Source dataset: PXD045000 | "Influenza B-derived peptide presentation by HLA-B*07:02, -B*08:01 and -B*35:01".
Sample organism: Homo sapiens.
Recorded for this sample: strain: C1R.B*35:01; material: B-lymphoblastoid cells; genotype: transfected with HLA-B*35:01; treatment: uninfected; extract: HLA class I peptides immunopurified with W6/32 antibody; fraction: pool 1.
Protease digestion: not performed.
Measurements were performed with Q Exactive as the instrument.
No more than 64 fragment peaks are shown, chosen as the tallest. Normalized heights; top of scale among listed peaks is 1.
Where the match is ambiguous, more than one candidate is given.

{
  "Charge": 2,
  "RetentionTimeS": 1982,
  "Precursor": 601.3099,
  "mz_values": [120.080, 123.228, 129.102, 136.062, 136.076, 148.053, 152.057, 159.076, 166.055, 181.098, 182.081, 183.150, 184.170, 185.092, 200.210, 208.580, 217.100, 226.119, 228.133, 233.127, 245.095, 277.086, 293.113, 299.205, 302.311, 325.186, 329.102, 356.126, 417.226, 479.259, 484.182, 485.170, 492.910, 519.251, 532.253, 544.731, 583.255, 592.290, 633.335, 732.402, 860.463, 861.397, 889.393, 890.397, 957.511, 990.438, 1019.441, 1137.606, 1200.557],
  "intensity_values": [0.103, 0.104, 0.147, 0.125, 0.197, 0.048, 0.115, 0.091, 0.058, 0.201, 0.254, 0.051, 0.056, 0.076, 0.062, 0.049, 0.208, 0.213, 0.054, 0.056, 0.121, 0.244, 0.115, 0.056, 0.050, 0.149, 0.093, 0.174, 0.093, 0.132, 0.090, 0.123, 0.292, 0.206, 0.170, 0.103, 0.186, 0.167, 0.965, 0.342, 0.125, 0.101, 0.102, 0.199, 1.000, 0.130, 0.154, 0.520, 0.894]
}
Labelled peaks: Imm-Y (136.076) | b2-CH4SO (181.098) | y1 (182.081) | a2 (217.100) | b2 (245.095) | internal PQV (325.186) | y8 2+ (479.259) | y4-NH3 (519.251) | y5 (633.335) | y6 (732.402) | y7 (860.463) | y8 (957.511)
First choice: M[+15.9949]PPQVPPRTY (secure)
Modifications: oxidation on M1; Chemical formula: C54H84N14O15S; Theoretical neutral mass: 1200.5961 Da; Explained intensity: 42%; Cleavages seen: 5 of 9; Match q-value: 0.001; Protein match: Phosphatidylinositol 4-phosphate 3-kinase C2 domain-containing subunit beta (PIK3C2B, O00750); Taxon: Homo sapiens; Measured neutral mass: 1200.605 Da